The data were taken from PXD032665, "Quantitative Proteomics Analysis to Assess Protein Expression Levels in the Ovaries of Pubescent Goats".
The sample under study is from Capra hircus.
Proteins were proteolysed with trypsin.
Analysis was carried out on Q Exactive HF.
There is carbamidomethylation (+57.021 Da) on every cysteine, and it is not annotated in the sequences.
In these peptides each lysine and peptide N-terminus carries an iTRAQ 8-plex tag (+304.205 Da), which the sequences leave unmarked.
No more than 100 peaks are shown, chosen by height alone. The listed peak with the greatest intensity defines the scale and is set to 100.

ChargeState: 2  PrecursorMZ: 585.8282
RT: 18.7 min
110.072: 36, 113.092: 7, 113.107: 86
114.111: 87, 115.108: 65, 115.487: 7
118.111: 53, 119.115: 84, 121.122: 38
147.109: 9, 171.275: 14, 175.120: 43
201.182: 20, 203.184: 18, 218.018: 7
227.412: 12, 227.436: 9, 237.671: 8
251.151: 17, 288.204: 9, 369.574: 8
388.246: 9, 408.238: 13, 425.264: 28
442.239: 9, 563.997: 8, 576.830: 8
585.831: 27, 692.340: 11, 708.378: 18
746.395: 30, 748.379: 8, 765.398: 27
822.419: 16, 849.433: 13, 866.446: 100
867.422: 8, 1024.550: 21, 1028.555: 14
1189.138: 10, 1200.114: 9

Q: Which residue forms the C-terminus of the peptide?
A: R, that is, arginine.

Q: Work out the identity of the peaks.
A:
175.120 y1 +R
288.204 y2 +L
425.264 y3 +H
708.378 y6 +PGE
765.398 y7 +G
746.395 b5
442.239 b6++ +H
408.238 y3-NH3
748.379 y7-NH3
576.830 parent-H2O++
585.831 parent++
251.151 int HL
110.072 H immonium
113.107 reporter ion
114.111 reporter ion
115.108 reporter ion
118.111 reporter ion
119.115 reporter ion
121.122 reporter ion

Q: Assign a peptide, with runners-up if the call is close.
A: TGPGEHLR
Reliability: very strong, 98%
Competing matches: nothing close